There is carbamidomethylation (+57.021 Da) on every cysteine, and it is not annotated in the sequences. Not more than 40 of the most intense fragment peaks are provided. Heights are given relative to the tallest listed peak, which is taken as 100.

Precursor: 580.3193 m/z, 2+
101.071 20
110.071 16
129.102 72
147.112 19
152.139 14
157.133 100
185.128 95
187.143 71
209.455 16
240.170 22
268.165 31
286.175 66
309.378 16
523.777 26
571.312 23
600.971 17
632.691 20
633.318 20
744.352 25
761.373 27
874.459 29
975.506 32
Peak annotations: 147.11 (y1), 633.32 (y5), 761.37 (y6), 874.46 (y7), 975.51 (y8), 523.78 (y9^2), 185.13 (b2), 286.18 (b3), 129.10 (y1-H2O), 744.35 (y6-NH3), 268.17 (b3-H2O), 157.13 (a2), 571.31 (precursor-H2O^2), 101.07 (imm Q)
Best candidate: IATLQEDNKK
ID confidence: 0.99
Elemental formula: C49H86N14O18; Mass error: -0.3 ppm; Bonds covered: 6 of 9; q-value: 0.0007; Observed mass: 1158.624 Da

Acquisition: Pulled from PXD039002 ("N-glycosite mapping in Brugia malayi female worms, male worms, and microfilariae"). Source species: Brugia malayi. The sample: material: whole worms; time: adult female; treatment: PNGase F deglycosylation in 18O water; extract: total tryptic peptides (no enrichment). The proteins underwent trypsin digestion. Instrument: Q Exactive; fragmentation: HCD.